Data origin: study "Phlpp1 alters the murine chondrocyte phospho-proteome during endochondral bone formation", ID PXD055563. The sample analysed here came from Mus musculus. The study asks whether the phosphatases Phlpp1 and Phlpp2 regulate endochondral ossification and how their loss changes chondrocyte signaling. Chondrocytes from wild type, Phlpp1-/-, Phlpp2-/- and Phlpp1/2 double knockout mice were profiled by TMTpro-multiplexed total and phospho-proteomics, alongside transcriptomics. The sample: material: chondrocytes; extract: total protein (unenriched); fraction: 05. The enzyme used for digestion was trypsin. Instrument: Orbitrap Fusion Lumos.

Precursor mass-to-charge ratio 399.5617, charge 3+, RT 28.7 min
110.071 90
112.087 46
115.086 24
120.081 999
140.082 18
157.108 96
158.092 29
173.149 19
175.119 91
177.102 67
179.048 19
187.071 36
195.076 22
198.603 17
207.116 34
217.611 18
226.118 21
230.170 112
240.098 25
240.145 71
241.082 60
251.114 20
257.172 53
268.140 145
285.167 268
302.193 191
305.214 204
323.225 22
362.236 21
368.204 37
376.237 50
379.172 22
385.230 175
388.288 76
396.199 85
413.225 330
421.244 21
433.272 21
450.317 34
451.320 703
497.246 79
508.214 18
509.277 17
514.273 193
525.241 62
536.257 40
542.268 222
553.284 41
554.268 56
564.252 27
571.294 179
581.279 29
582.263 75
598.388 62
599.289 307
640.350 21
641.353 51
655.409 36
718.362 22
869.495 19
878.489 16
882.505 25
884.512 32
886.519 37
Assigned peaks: {"112.09": "R-NH3 immonium", "120.08": "F immonium", "187.07": "int(EG)", "198.60": "b(3)-NH3++", "207.12": "b(3)++", "257.17": "a(2)", "268.14": "b(2)-NH3", "285.17": "b(2)", "305.21": "intact tag", "385.23": "a(3)", "396.20": "b(3)-NH3", "413.23": "b(3)", "451.32": "y(1)", "514.27": "a(4)", "525.24": "b(4)-NH3", "542.27": "b(4)", "571.29": "a(5)", "581.28": "b(5)-H2O", "582.26": "b(5)-NH3", "598.39": "y(2)", "599.29": "b(5)", "655.41": "y(3)"}
Possible identities: {"RQQEGFK(tmtpro)": 0.98}
Modifications: a TMTpro tag on K7; Calculated monoisotopic mass: 1195.6634 Da; Precursor mass error: -0.1 ppm; Bond coverage: 5 of 6; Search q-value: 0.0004; Organism: Mus musculus; Residues the ladder does not order: R1-Q2